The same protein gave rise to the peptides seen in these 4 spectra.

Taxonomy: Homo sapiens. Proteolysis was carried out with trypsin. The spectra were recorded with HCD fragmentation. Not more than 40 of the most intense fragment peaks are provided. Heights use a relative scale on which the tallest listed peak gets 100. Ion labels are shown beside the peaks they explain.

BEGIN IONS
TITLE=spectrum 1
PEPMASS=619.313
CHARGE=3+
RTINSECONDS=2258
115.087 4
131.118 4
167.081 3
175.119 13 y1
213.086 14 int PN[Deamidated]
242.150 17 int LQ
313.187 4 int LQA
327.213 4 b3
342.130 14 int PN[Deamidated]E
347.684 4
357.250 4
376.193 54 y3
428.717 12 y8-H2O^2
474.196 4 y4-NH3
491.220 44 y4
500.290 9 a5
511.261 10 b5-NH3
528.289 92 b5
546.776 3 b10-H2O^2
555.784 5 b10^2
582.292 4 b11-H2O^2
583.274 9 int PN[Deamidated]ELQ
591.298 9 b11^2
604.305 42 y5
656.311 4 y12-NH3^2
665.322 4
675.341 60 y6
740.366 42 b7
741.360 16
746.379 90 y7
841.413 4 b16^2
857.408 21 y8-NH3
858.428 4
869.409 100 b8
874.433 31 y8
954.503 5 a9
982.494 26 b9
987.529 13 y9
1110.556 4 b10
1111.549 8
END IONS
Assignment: RGLSNPN[Deamidated]ELQAAIDSNR, probability 98%

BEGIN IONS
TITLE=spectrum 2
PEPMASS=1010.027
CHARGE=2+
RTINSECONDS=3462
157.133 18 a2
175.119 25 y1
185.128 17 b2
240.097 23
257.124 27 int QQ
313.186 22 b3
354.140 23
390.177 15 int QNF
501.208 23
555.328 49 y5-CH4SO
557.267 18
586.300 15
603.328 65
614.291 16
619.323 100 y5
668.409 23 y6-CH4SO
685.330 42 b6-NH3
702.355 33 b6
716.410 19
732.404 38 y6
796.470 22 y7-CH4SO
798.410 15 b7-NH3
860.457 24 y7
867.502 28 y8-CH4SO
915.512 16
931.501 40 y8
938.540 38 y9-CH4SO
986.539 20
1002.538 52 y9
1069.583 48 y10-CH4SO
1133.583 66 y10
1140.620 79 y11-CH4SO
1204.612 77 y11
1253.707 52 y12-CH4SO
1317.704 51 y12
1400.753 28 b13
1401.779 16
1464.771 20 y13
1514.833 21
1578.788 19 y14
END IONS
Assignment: ALQQNFLAMAAQLPM[Oxidation]SIR, probability 98%

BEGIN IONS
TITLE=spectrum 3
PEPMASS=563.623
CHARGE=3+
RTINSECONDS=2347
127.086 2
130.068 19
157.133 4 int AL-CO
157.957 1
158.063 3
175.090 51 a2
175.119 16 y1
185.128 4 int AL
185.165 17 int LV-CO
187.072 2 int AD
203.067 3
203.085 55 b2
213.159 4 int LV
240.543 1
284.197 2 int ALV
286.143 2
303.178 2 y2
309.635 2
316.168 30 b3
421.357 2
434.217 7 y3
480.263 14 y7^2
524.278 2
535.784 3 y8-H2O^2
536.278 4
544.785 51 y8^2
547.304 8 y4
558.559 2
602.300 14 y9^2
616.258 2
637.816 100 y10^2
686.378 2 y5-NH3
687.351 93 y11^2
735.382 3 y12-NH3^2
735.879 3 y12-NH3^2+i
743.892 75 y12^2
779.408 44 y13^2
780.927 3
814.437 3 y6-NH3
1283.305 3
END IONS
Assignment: MALVADEQQRLMQR, probability 99%

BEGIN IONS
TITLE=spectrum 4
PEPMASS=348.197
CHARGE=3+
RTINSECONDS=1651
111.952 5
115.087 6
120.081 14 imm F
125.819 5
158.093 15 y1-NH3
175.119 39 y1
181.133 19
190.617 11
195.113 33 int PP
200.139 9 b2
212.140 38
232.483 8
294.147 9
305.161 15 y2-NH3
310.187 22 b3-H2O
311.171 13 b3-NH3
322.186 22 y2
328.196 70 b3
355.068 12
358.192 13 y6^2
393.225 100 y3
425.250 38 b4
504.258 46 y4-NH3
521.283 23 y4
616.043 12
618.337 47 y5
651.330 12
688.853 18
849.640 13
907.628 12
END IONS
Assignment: KAQPPQAFR, probability 99%

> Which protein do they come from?
AT-rich interactive domain-containing protein 3A (ARID3A, Q99856).

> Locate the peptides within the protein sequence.
KAQPPQAFR (176-184), RGLSNPNELQAAIDSNR (330-346), MALVADEQQRLMQR (463-476), ALQQNFLAMAAQLPMSIR (477-494).

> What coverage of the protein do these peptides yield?
58 of 593 amino acid residues (10%).